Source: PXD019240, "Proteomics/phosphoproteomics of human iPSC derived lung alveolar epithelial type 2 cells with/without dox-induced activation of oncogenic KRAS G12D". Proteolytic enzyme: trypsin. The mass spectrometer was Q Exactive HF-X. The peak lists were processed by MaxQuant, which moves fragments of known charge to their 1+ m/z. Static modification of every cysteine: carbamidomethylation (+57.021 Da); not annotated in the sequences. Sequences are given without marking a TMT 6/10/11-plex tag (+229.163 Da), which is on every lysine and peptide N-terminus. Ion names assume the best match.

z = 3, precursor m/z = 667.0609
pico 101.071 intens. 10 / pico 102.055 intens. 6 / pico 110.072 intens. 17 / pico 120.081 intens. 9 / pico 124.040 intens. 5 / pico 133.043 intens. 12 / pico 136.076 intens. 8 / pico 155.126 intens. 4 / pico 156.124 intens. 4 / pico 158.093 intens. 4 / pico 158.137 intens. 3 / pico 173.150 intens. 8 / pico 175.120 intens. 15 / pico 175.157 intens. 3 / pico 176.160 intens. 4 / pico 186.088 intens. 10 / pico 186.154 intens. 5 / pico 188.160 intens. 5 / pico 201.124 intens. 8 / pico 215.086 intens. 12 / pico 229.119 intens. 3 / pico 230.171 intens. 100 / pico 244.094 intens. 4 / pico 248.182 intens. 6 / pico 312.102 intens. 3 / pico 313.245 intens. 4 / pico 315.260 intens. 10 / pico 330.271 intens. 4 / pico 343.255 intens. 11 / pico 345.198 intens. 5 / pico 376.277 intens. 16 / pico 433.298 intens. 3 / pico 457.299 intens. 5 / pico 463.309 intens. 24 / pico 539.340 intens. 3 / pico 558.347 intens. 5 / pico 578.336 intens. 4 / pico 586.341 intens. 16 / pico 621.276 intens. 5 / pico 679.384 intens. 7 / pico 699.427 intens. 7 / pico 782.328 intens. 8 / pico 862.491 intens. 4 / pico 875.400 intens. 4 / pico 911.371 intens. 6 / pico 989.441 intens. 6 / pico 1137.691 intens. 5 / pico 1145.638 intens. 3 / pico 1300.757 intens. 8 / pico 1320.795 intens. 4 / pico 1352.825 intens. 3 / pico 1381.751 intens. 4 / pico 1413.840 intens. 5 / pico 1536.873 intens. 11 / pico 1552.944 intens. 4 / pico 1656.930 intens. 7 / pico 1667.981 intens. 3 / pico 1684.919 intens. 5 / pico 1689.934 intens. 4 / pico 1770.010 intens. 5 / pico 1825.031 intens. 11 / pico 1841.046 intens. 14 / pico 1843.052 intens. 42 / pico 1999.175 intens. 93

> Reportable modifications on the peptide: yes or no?
No, none to report.

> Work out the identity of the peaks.
y1 376.277
y2 463.309
y3 578.336
y4 679.384
y6 1137.691
y7 1300.757
y8 1413.840
y10 1656.930
b1 343.255
b2 457.299
b3 586.341
b4 699.427
b5 862.491
b7 1320.795
b9 1536.873
a1 315.260
a3 558.347
prec 1999.175
immonium E 102.055
immonium Y 136.076
tag ion 230.171

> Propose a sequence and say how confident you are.
LNEIYTKTDSK
Certainty: 99%
Competing matches: none

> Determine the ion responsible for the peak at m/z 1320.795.
Peak m/z 1320.795 -> b7: the first 7 residues (LNEIYTK), charge 1+.

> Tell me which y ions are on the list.
y1, y2, y3, y4, y6, y7, y8 and y10.